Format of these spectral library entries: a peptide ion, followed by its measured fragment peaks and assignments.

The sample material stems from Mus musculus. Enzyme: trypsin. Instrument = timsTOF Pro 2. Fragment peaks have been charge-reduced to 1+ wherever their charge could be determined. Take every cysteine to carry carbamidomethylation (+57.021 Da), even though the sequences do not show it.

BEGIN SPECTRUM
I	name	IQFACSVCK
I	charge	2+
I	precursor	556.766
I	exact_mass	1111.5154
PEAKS
217.080;9, 242.146;6 (b2), 251.100;12, 307.142;5 (y2), 316.148;7, 347.164;5, 387.186;5, 455.679;5, 458.225;5, 501.249;5,
506.929;6, 538.898;6, 575.316;8, 586.318;10, 588.314;13, 630.303;6, 652.313;23, 653.274;19 (y5), 674.378;6, 688.398;13,
700.357;7, 702.333;5, 704.366;9, 723.347;17, 724.309;16 (y6), 730.385;5, 759.437;17, 771.401;17, 773.422;8, 794.385;11,
806.377;6 (b7), 813.386;13, 836.387;10, 871.375;66 (y7), 873.464;15, 885.437;8, 889.430;6, 906.464;9, 909.395;5, 910.448;15,
956.458;7, 981.424;15 (y8-H2O), 982.409;11 (y8-NH3), 999.437;12 (y8), 1006.501;9, 1007.496;14, 1055.538;14, 1098.499;17, 1112.554;34, 1116.571;6,
1120.545;22, 1121.446;7, 1122.519;5, 1127.578;100, 1167.575;13, 1299.636;18, 1351.552;5, 1361.683;6, 1399.655;9, 1413.735;13,
1421.712;8, 1436.662;13, 1441.765;7, 1529.715;5
END SPECTRUM
Probability correct: 99%

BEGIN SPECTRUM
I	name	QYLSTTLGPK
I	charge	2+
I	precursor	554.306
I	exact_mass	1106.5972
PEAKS
246.121;3, 247.105;3, 264.132;7 (a2), 274.118;5 (b2-H2O), 299.136;26, 301.186;5 (y3), 315.143;4, 327.131;13, 341.145;4, 347.164;3,
388.183;3 (b3-NH3), 405.209;4 (b3), 445.252;14, 446.185;4, 446.235;3, 515.318;10 (y5), 516.238;4, 525.300;11, 550.261;23, 564.275;4,
598.351;3 (y6-H2O), 602.320;12, 616.365;20 (y6), 631.329;13, 632.372;4, 638.388;6, 641.296;4, 664.303;14, 685.388;4 (y7-H2O), 703.397;72 (y7),
709.331;4, 717.350;4, 718.359;33, 731.364;7, 734.364;3, 738.307;3, 775.426;4, 778.439;4, 788.389;6, 789.399;50,
793.408;4, 795.343;42, 816.480;50 (y8), 844.456;6, 847.433;7, 850.431;7, 871.496;13, 901.473;9, 906.376;12, 923.403;10,
952.465;5, 984.578;4, 1000.464;5, 1075.426;10, 1089.594;100, 1093.459;9, 1095.652;9, 1108.573;11, 1111.532;6, 1112.674;42,
1116.579;28, 1122.605;13, 1125.583;15, 1527.700;5
END SPECTRUM
Probability correct: 99%